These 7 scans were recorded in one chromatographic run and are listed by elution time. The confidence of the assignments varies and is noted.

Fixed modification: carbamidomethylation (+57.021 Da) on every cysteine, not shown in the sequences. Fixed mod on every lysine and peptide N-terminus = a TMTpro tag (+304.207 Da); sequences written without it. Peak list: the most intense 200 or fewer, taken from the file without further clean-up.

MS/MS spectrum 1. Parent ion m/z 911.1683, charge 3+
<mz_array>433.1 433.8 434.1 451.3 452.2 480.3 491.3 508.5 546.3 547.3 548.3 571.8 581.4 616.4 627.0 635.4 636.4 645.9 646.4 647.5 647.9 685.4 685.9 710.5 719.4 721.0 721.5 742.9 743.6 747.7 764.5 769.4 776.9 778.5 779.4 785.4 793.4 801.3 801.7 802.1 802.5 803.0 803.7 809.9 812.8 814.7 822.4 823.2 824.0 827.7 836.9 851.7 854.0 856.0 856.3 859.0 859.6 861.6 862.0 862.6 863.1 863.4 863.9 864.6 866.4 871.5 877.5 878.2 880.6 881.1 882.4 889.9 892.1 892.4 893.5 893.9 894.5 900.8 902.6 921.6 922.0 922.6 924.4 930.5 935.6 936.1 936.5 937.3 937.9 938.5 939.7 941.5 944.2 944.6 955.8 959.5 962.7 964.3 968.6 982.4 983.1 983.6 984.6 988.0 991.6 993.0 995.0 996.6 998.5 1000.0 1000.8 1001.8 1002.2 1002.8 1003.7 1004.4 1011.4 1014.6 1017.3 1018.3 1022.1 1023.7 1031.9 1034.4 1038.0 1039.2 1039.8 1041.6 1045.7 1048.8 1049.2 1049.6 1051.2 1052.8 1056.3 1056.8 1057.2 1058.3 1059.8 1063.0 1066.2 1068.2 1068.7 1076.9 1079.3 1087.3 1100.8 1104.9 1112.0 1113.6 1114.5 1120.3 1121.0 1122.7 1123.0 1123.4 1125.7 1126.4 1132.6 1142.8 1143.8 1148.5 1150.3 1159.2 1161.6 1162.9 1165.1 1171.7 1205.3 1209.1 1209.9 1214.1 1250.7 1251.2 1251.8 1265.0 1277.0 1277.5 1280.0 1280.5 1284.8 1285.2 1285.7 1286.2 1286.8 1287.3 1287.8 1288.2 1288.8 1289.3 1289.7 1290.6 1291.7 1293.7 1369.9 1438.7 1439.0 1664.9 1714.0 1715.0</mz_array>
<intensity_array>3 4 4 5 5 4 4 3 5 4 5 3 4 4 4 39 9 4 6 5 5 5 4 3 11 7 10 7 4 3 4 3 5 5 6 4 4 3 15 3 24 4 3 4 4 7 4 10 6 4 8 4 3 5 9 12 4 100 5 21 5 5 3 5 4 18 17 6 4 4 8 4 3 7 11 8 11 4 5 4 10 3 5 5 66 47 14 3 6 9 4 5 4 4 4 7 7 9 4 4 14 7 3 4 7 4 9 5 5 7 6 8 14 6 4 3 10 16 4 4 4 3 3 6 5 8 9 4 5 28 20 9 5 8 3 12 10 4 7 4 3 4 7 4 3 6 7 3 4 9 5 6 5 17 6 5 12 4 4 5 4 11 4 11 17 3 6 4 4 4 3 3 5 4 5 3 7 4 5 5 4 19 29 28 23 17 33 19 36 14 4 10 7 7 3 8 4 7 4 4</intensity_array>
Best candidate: EAGSVEHFEFKPEPSK picked at isotope +1
Conf.: 99%
Molecular formula: C106[13C]21H195N23[15N]6O36; Order taken from the database: E1-A2, G3-E6, P14-S15
Peak annotations: 451.3 -> y1 | 635.4 -> y3 | 636.4 -> y3+i | 719.4 -> b10(2+) | 764.5 -> y4 | 859.0 -> y9(2+) | 861.6 -> y5 | 877.5 -> b6 | 935.6 -> b11(2+) | 983.1 -> y11-H2O(2+) | 1014.6 -> b7 | 1039.8 -> b13-H2O(2+) | 1048.8 -> b13(2+) | 1113.6 -> y14(2+) | 1161.6 -> b8 | 1290.6 -> b9 | 1291.7 -> b9+i

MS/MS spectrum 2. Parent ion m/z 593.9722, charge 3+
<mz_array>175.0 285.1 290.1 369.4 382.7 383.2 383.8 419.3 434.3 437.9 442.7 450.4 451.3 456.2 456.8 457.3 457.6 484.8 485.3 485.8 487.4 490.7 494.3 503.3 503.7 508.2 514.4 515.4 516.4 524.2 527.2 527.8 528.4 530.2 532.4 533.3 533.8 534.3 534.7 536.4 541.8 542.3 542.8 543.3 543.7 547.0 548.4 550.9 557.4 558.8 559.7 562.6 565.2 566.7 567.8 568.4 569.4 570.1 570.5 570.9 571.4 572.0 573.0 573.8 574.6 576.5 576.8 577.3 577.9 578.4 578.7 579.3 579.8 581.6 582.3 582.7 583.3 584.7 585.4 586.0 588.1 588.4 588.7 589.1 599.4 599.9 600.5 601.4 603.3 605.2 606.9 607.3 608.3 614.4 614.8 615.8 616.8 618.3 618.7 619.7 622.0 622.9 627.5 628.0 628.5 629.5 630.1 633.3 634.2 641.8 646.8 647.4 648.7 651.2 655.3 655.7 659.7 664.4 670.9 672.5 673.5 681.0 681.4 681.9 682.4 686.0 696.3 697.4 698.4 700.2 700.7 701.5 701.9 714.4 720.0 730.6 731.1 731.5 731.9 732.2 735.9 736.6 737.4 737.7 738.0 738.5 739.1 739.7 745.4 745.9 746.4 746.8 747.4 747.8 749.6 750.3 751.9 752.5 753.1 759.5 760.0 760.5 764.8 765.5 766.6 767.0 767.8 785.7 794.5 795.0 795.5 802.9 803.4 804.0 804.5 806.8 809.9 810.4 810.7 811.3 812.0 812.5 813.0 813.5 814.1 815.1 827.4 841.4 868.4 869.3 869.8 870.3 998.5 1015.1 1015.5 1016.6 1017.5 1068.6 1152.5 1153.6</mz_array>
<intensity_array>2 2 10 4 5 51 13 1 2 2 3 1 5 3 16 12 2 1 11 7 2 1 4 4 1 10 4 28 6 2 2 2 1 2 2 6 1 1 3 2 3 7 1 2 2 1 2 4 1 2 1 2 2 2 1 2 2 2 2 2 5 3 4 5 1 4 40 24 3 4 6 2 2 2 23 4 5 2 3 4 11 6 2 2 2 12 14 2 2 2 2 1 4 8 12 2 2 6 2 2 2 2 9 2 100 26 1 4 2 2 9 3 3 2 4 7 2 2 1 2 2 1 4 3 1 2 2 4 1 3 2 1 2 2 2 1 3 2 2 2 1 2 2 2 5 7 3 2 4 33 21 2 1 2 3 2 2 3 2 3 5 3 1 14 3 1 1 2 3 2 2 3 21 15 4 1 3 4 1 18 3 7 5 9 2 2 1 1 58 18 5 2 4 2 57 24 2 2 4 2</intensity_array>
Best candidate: PLIHFGNDYEDR
Conf.: 99%
Molecular formula: C74[13C]7H119N19[15N]2O24; Precursor mass error: +2.0 ppm; Order taken from the database: P1-L2, Y9-E10
Peak annotations: 290.1 -> y2 | 383.2 -> b4(2+) | 456.8 -> b5(2+) | 485.3 -> b6(2+) | 487.4 -> a2 | 508.2 -> y8(2+) | 515.4 -> b2 | 516.4 -> b2+i | 576.8 -> y9(2+) | 582.3 -> y4 | 588.1 -> parent-H2O(3+) | 599.9 -> b8(2+) | 600.5 -> a3 | 628.5 -> b3 | 629.5 -> b3+i | 633.3 -> y10(2+) | 697.4 -> y5 | 698.4 -> y5+i | 745.9 -> b10(2+) | 765.5 -> b4 | 766.6 -> b4+i | 803.4 -> b11(2+) | 811.3 -> y6 | 868.4 -> y7 | 869.3 -> y7+i | 1015.5 -> y8 | 1016.6 -> y8+i | 1152.5 -> y9 | 1153.6 -> y9+i

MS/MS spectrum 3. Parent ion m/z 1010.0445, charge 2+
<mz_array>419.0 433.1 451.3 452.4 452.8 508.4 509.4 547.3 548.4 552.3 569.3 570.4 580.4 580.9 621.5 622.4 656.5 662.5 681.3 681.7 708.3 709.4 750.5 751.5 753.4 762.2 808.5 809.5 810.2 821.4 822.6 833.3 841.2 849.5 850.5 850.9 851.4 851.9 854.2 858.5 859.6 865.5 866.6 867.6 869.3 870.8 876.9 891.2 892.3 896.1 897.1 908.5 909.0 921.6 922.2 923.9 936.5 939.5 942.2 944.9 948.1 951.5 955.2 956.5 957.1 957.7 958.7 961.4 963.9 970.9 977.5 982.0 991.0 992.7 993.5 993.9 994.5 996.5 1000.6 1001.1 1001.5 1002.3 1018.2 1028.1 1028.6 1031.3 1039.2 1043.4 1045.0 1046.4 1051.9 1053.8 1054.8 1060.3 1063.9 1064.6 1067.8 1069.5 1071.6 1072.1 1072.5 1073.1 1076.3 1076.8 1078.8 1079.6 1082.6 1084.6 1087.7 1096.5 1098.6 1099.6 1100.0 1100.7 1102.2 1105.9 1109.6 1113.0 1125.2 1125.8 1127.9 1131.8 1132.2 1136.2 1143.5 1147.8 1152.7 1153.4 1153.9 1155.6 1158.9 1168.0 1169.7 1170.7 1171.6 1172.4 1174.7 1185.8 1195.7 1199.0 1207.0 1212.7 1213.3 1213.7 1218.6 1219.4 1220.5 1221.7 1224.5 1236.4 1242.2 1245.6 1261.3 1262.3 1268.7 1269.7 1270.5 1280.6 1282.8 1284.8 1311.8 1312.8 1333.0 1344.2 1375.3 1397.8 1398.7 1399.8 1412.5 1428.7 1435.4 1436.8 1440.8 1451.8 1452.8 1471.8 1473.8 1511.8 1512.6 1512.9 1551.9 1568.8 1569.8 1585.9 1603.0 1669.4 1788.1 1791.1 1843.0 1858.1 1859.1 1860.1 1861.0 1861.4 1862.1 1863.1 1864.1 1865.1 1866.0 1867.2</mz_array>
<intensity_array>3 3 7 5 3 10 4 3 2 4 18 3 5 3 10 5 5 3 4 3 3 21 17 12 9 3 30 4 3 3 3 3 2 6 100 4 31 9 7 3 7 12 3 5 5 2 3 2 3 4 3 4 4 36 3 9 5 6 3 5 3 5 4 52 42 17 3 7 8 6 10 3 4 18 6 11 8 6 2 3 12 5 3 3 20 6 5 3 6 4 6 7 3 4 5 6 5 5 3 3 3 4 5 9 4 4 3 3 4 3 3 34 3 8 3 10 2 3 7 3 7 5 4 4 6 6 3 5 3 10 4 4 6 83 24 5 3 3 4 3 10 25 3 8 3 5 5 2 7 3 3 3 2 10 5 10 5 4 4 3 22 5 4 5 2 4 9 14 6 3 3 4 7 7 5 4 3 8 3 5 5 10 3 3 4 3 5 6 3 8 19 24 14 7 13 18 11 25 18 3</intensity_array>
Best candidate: LEN(+0.98)CNYAVELGK
Conf.: 25%
Also possible: LENCN(+0.98)YAVELGK - 20%; something unlisted - 55%
Peak annotations under the best match: 451.3 -> y1 | 508.4 -> y2 | 509.4 -> y2+i | 621.5 -> y3 | 622.4 -> y3+i | 662.5 -> b3 | 750.5 -> y4 | 849.5 -> y5 | 908.5 -> a5 | 936.5 -> b5 | 1082.6 -> b6-NH3 | 1099.6 -> b6 | 1152.7 -> b7-H2O | 1170.7 -> b7 | 1171.6 -> b7+i | 1269.7 -> b8 | 1270.5 -> b8+i | 1398.7 -> b9 | 1511.8 -> b10 | 1512.6 -> b10+i | 1568.8 -> b11 | 1569.8 -> b11+i

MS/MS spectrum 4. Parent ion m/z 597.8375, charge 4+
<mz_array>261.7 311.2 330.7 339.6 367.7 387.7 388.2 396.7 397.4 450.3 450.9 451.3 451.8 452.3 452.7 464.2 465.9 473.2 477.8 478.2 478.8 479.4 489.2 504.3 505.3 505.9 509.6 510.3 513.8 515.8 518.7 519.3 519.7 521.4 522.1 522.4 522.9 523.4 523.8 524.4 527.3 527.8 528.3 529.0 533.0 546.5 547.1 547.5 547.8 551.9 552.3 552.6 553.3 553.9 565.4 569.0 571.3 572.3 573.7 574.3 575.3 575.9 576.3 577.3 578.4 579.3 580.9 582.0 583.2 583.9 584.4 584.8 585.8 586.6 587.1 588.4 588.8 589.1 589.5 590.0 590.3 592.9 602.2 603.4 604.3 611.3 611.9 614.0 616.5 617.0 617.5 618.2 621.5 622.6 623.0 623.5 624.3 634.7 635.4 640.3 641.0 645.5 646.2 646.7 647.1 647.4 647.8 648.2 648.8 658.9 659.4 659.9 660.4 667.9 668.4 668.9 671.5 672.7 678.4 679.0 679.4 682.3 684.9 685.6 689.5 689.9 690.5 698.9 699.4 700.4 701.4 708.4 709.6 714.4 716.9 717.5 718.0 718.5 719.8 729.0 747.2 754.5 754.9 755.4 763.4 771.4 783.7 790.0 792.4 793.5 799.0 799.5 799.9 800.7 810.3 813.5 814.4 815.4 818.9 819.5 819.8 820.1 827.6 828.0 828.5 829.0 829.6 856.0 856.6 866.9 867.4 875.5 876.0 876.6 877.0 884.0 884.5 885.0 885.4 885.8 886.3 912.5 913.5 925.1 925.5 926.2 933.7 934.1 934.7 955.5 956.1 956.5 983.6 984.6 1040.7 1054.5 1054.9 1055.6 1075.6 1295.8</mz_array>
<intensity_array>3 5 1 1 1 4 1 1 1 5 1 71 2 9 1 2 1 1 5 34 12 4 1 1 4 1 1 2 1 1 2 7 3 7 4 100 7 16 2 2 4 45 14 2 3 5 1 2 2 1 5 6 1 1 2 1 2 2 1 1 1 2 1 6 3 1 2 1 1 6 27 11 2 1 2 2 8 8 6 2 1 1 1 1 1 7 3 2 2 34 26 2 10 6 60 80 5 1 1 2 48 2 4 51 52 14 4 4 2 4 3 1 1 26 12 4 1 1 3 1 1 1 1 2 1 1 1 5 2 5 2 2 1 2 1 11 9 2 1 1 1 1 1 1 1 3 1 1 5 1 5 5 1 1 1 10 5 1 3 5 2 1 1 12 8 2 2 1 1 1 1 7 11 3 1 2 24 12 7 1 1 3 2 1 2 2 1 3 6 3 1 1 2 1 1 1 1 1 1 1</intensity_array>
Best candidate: GSQTNYVLQTEELVAK
Conf.: 99%
Molecular formula: C93[13C]14H176N22[15N]4O34; Precursor mass error: +0.7 ppm; Cleavage: one end was not made by the enzyme; Order taken from the database: G1-Q3, Q9-E12
Peak annotations: 451.3 -> y1 | 478.2 -> b6(2+) | 522.4 -> y2 | 527.8 -> b7(2+) | 577.3 -> b3 | 578.4 -> b3+i | 584.4 -> b8(2+) | 621.5 -> y3 | 667.9 -> y9(2+) | 678.4 -> b4 | 717.5 -> y10(2+) or y4-NH3 | 792.4 -> b5 | 793.5 -> b5+i | 799.0 -> y11(2+) | 828.0 -> b12(2+) | 884.5 -> b13(2+) | 955.5 -> b6

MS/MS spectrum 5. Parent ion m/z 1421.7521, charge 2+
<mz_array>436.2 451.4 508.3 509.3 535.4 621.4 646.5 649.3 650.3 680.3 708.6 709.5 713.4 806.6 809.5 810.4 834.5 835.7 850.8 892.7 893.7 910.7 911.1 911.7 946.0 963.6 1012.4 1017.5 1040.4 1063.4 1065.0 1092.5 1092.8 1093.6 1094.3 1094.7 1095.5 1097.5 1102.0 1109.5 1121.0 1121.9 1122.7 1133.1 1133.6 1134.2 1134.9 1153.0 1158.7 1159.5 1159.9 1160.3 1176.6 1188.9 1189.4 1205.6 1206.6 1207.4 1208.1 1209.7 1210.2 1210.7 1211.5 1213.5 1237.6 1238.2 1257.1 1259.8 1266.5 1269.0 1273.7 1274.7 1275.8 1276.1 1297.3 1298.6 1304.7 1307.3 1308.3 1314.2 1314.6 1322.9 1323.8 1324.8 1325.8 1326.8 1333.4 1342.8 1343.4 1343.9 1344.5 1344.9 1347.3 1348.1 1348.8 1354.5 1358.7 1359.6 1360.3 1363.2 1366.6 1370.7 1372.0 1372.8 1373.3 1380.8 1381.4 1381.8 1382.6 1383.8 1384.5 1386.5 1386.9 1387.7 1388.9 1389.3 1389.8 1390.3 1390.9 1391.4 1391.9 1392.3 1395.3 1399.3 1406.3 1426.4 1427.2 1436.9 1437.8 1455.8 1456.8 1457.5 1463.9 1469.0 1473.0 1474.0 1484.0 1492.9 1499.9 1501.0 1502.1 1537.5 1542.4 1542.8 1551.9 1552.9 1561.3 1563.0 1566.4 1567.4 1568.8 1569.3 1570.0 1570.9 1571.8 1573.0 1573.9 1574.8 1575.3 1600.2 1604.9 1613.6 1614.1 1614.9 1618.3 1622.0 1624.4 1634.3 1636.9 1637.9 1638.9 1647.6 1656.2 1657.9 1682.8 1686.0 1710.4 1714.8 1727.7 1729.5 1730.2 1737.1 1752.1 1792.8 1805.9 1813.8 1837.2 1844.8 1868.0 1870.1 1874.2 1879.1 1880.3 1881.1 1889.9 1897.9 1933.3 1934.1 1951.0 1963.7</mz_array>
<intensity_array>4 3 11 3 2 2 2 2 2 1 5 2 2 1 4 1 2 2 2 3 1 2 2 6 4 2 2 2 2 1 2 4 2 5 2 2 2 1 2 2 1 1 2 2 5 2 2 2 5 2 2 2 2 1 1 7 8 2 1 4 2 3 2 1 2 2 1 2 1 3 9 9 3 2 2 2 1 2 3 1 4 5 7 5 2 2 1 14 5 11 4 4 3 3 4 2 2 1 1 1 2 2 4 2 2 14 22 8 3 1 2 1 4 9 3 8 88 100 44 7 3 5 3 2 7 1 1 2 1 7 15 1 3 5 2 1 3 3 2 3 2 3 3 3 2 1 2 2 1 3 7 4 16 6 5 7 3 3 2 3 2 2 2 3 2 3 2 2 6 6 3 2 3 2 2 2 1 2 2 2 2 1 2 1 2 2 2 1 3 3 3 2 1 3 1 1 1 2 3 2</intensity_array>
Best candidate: MVNGQEELHIISM(+15.99)ETTSIGK picked at isotope +1
Conf.: 90%
Molecular formula: C109[13C]14H207N27[15N]4O40S2; Order taken from the database: V2-N3, G4-E7, S12-E14, T16-I18
Peak annotations: 436.2 -> b1 | 451.4 -> y1 | 508.3 -> y2 | 509.3 -> y2+i | 649.3 -> b3 | 809.5 -> y5 | 810.4 -> y5+i | 910.7 -> y6 | 1092.5 -> b7 | 1205.6 -> b8 | 1273.7 -> y9 | 1314.6 -> a9 | 1342.8 -> b9 | 1455.8 -> b10 | 1499.9 -> y11 | 1568.8 -> b11 | 1636.9 -> y12

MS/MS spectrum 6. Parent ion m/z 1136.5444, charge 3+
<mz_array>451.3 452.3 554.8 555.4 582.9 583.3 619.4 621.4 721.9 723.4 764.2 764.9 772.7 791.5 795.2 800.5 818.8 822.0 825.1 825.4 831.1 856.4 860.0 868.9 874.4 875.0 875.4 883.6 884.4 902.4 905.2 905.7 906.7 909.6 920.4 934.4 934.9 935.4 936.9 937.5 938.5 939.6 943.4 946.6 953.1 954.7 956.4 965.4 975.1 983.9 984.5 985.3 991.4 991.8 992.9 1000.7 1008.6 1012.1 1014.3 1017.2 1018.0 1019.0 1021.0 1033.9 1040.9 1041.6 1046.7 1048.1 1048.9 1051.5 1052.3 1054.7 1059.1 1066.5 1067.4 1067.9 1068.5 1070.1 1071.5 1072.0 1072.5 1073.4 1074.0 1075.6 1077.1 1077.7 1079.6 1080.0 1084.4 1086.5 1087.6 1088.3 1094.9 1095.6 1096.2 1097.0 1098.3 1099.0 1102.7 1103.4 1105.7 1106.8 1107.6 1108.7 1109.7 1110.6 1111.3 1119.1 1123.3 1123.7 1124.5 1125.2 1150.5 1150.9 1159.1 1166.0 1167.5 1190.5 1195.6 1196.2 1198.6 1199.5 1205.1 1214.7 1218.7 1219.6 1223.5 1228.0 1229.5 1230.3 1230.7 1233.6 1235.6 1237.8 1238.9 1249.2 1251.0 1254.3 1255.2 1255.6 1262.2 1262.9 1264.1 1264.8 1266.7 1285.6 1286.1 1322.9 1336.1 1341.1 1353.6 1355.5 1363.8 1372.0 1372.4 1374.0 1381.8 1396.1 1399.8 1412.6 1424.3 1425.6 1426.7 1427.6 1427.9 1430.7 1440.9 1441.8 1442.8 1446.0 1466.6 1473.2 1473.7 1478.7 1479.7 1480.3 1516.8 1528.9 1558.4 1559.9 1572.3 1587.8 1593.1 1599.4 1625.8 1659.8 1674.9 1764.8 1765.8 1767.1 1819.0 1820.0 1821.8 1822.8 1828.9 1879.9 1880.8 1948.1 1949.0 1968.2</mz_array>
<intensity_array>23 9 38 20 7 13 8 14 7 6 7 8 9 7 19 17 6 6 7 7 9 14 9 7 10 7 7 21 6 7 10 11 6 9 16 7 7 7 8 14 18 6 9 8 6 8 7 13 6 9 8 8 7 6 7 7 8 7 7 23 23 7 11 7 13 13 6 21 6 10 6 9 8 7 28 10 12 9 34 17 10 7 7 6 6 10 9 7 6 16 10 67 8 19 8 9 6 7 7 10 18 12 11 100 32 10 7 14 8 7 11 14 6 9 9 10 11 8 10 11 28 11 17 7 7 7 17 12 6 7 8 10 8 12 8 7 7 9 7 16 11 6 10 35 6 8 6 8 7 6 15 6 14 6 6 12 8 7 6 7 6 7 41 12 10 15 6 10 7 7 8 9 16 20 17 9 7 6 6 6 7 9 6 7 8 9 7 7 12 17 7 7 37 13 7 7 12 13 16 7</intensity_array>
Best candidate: N(+0.98)MNCIEMGGNPLENSGFEPGAFDGLK
Conf.: 55%
Also possible: NMN(+0.98)CIEMGGNPLENSGFEPGAFDGLK - 40%
Peak annotations under the best match: 451.3 -> y1 | 452.3 -> y1+i | 554.8 -> y8(2+) | 621.4 -> y3 | 764.9 -> y12(2+) | 822.0 -> y13(2+) | 825.4 -> b4 | 883.6 -> y5 | 884.4 -> y5+i | 938.5 -> b5 | 939.6 -> b5+i | 954.7 -> y6 | 983.9 -> b15(2+) | 1067.4 -> b6 | 1105.7 -> y19(2+) | 1108.7 -> y8 | 1109.7 -> y8+i | 1198.6 -> b7 | 1199.5 -> b7+i | 1237.8 -> y9 | 1238.9 -> y9+i | 1255.6 -> b8 | 1426.7 -> b10 | 1427.6 -> b10+i | 1441.8 -> y11 | 1442.8 -> y11+i | 1528.9 -> y12 | 1765.8 -> b13 | 1879.9 -> b14

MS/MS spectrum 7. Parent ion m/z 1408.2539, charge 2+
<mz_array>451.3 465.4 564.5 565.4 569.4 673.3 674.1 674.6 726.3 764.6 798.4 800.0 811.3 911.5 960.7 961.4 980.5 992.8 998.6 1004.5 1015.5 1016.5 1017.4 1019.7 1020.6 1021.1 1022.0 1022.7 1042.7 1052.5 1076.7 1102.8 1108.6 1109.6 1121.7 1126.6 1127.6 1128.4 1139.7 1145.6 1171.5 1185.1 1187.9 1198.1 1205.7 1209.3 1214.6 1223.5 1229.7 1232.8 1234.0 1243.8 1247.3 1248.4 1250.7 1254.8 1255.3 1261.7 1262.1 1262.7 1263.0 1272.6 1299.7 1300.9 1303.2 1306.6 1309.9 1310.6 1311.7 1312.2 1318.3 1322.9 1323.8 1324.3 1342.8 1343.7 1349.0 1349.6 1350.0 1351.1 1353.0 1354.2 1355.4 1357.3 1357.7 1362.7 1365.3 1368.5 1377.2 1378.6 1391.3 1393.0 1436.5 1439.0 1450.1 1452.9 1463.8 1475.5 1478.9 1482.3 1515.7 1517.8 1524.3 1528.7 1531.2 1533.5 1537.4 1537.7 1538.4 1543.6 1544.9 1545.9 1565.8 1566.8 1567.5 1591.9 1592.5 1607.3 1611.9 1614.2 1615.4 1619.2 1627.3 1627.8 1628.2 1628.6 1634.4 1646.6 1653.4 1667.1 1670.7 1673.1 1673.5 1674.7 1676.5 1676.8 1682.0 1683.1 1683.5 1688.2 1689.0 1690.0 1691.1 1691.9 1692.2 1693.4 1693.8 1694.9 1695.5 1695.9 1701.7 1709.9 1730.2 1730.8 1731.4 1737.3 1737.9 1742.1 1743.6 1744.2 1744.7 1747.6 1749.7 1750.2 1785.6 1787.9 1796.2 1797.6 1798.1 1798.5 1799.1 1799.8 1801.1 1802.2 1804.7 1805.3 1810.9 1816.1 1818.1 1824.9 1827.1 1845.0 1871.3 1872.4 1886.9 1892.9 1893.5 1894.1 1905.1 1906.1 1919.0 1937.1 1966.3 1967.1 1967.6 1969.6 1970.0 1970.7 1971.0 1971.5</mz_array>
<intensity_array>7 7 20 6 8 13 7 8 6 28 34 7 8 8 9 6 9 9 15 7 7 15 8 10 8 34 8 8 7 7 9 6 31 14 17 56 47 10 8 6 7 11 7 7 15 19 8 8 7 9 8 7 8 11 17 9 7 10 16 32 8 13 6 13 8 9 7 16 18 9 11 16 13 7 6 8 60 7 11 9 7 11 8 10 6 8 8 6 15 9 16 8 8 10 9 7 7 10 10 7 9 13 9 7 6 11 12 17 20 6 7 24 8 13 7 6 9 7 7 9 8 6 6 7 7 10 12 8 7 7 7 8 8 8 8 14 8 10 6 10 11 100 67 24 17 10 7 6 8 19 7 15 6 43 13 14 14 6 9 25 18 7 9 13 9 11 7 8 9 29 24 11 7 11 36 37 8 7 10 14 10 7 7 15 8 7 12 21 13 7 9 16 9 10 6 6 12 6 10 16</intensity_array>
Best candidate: AFCDLSQPQTLEELN(+0.98)TVLK
Conf.: 98%
Molecular formula: C112[13C]14H205N25[15N]4O40S; Precursor mass error: -1.3 ppm; Order taken from the database: A1-D4, Q9-T10, L14-N15, T16-V17
Peak annotations: 451.3 -> y1 | 564.5 -> y2 | 565.4 -> y2+i | 764.6 -> y4 | 798.4 -> b4 | 911.5 -> b5 | 980.5 -> b6-H2O | 992.8 -> y6 | 998.6 -> b6 | 1108.6 -> b7-H2O | 1121.7 -> y7 | 1126.6 -> b7 | 1127.6 -> b7+i | 1205.7 -> b8-H2O | 1223.5 -> b8 | 1232.8 -> y8-H2O | 1234.0 -> y8-H2O+i | 1250.7 -> y8 | 1452.9 -> b10 | 1565.8 -> b11 | 1676.8 -> b12-H2O | 1690.0 -> y12 | 1691.1 -> y12+i | 1694.9 -> b12 | 1801.1 -> y13-NH3 | 1818.1 -> y13 | 1905.1 -> y14 | 1906.1 -> y14+i | 1919.0 -> b14-H2O

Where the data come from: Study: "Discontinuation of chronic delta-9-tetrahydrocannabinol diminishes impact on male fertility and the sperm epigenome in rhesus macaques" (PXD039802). Sample source (organism): Macaca mulatta. Sample details: run type: fraction series; material: seminal fluid; mixed conditions: pre-THC, moderate THC, heavy THC and post-discontinuation samples plus pooled reference. The digesting enzyme was trypsin. These spectra were measured on Orbitrap Fusion. Expect fragment mass errors of up to 0.5 m/z.